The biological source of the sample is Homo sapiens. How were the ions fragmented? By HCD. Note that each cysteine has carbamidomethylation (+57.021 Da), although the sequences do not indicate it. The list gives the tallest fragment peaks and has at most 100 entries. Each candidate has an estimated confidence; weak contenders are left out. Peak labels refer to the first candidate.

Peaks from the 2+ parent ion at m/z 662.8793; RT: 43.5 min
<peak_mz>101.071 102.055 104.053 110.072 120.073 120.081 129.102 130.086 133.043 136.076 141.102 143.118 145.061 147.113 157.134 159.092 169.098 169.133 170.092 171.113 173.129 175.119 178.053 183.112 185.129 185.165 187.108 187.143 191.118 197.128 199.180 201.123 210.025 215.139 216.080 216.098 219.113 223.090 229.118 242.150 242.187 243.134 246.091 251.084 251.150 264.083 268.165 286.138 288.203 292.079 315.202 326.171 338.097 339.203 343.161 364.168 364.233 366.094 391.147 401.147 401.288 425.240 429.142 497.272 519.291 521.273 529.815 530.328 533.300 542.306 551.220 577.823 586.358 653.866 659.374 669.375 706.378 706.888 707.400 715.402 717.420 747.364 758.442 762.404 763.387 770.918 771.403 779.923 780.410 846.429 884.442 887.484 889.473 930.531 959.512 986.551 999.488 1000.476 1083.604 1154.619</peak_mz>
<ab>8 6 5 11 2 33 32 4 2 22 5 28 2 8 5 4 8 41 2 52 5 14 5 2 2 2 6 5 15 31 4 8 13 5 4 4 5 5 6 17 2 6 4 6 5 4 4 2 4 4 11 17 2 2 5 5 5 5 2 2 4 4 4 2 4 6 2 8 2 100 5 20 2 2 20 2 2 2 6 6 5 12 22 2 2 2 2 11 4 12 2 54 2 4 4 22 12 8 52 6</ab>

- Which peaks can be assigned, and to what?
    175.119 y1
  288.203 y2
  401.288 y3
  530.328 y4
  659.374 y5
  758.442 y6
  887.484 y7
  986.551 y8
  1083.604 y9
  542.306 y9(2+)
  577.823 y10(2+)
  171.113 b2
  242.150 b3
  339.203 b4
  533.300 y9-H2O(2+)
  143.118 a2
  653.866 precursor-H2O(2+)
  141.102 int(AP-CO)
  157.134 int(LA-CO)
  169.098 int(AP)
  169.133 int(PV-CO)
  185.129 int(LA)
  197.128 int(PV)
  201.123 int(VE-CO)
  215.139 int(EL-CO)
  229.118 int(VE)
  243.134 int(EL)
  268.165 int(APV)
  326.171 int(PVE)
  425.240 int(PVEV)
  102.055 imm E

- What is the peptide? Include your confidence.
  * GLAPVEVEELLR (0.99)

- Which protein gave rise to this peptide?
  Palmdelphin (PALMD, Q9NP74), residues 233 to 244.

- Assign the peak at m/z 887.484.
  What appears at m/z 887.484 is y7, namely the last 7 residues (EVEELLR), charge 1+.